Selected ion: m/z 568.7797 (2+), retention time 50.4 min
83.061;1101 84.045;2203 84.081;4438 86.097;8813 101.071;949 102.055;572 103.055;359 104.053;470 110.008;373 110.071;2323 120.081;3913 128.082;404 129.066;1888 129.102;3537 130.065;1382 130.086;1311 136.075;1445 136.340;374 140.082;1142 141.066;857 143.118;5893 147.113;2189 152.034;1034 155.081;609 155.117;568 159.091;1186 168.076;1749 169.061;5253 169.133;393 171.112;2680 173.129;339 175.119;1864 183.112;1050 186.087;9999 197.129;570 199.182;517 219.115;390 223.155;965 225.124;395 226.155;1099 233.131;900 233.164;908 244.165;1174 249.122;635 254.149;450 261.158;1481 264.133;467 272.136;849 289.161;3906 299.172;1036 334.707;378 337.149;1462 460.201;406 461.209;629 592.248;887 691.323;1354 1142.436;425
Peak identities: 175.119 y1 +R; 289.161 y2 +N; 461.209 y4 +GD; 592.248 y5 +M; 691.323 y6 +V; 186.087 b2 +GQ; 299.172 b3 +L; 272.136 y2-NH3; 168.076 b2-H2O; 169.061 b2-NH3; 233.164 LF-CO internal; 261.158 LF internal; 84.045 imm Q-NH3; 86.097 imm L/I; 101.071 imm Q; 104.053 imm M; 120.081 imm F
Suggested sequence: GQLFVMGDNR, 0.99
Modifications: none | Error: +0.4 ppm | Bonds covered: 7 of 9

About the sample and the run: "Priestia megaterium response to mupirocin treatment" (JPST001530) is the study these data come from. Organism: Priestia megaterium NBRC 15308 = ATCC 14581. Sample details: strain: NBRC 15308 (ATCC 14581). Enzymatic digestion was performed using trypsin. Acquisition was done on Q Exactive.